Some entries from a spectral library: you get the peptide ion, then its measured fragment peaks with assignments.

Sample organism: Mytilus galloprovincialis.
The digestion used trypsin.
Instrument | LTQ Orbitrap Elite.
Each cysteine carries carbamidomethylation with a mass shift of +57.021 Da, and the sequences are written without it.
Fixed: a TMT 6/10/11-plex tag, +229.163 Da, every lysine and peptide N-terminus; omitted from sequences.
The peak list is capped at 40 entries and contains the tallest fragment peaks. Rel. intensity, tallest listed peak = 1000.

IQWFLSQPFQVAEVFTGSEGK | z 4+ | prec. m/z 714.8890
120.081 | 1000 <F immonium>
159.092 | 216 <W immonium>
217.134 | 229 <int PF-CO>
228.134 | 110 <int QV>
230.171 | 249 <cleaved tag>
245.129 | 160 <int PF>
251.247 | 168
253.242 | 138
253.254 | 129
257.255 | 274
257.268 | 178
259.262 | 285
259.275 | 206
262.155 | 125
300.157 | 114 <int VAE>
343.255 | 225 <b1>
373.187 | 577 <int QPF>
433.297 | 402 <y2>
467.988 | 104
471.313 | 615 <b2>
562.340 | 174 <y3>
606.235 | 135
629.398 | 238 <a3>
631.362 | 114 <y4-H2O>
657.392 | 765 <b3>
706.393 | 293 <y5>
786.220 | 136
804.461 | 731 <b4>
807.436 | 124 <y6>
827.910 | 107
917.546 | 218 <b5>
954.512 | 149 <y7>
1121.598 | 112
1238.394 | 117
1371.853 | 148
1566.135 | 141
1646.508 | 150
1688.168 | 176
1758.547 | 178
1898.088 | 152
Confidence: secure